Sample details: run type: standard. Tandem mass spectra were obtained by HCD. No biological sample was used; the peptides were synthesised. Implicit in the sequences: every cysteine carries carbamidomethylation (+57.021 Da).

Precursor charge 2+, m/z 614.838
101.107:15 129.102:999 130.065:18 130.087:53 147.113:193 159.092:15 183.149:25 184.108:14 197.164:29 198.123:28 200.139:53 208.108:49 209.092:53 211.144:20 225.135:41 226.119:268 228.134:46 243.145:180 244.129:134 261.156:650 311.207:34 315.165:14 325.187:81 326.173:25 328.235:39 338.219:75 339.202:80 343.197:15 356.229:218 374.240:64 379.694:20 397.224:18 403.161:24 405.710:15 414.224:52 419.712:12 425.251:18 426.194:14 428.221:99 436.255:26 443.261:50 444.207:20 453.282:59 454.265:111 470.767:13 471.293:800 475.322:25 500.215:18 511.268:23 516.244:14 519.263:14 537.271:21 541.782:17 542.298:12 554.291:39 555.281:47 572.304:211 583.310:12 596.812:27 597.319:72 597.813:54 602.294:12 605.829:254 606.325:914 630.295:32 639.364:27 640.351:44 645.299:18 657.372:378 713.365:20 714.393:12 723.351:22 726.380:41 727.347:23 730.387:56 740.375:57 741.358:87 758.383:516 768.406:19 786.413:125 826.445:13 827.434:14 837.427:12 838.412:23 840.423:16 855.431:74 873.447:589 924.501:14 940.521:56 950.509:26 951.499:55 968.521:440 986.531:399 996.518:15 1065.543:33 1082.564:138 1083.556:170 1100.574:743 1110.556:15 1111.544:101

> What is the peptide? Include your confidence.
KNISEWPINK
Probability correct: 99%
Also possible: none

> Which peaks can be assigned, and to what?
101.107: a1
129.102: y1-H2O
130.087: y1-NH3
147.113: y1
159.092: immonium W
183.149: PI-CO internal
200.139: NI-CO internal
211.144: PI internal
225.135: b2-H2O
226.119: b2-NH3
228.134: NI internal
243.145: b2
244.129: y2-NH3
261.156: y2
315.165: NIS internal
325.187: PIN internal
328.235: a3
338.219: b3-H2O
339.202: b3-NH3
356.229: b3
374.240: y3
379.694: b6^2+
397.224: WPI internal
403.161: SEW internal
419.712: b7-NH3^2+
425.251: b4-H2O
428.221: b7^2+
443.261: b4
444.207: NISE internal
453.282: y4-H2O
454.265: y4-NH3
471.293: y4
500.215: SEWP internal
511.268: WPIN internal
516.244: ISEW internal
541.782: b9^2+
554.291: b5-H2O
555.281: b5-NH3
572.304: b5
605.829: parent-H2O^2+
606.325: parent-NH3^2+
640.351: y5-NH3
657.372: y5
730.387: a6
740.375: b6-H2O
741.358: b6-NH3
758.383: b6
768.406: y6-H2O
786.413: y6
837.427: b7-H2O
838.412: b7-NH3
855.431: b7
873.447: y7
940.521: a8
950.509: b8-H2O
951.499: b8-NH3
968.521: b8
986.531: y8
1065.543: b9-NH3
1082.564: b9
1083.556: y9-NH3
1100.574: y9

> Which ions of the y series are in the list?
y1, y2, y3, y4, y5, y6, y7, y8 and y9.

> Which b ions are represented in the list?
b2, b3, b4, b5, b6, b7, b8 and b9.

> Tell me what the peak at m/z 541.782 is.
The signal at m/z 541.782 corresponds to b9^2+, namely the first 9 residues (KNISEWPIN), charge 2+.